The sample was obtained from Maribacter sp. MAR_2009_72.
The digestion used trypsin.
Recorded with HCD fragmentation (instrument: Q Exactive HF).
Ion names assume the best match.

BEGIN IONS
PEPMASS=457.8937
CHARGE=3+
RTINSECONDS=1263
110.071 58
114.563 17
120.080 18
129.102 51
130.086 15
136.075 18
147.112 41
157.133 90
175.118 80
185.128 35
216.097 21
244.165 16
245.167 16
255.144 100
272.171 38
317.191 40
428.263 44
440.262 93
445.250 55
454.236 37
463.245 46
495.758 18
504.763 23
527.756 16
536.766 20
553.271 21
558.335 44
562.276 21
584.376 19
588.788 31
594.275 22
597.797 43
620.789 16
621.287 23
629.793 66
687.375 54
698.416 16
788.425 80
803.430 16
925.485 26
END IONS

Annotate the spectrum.
110.071 imm. H | 157.133 a2 | 175.118 y1 | 185.128 b2 | 317.191 y3 | 445.250 y4 | 454.236 y8-18(2+) | 463.245 y8(2+) | 504.763 y9-64(2+) | 527.756 y9-18(2+) | 536.766 y9(2+) | 558.335 y5 | 562.276 y10-64(2+) | 594.275 y10(2+) | 597.797 y11-64(2+) | 620.789 y11-18(2+) | 621.287 y11-17(2+) | 629.793 y11(2+) | 687.375 y6 | 788.425 y7 | 925.485 y8

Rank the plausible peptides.
LADM[Oxidation]HTEIQAAR (confidence 0.99)

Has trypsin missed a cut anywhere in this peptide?
Zero missed sites.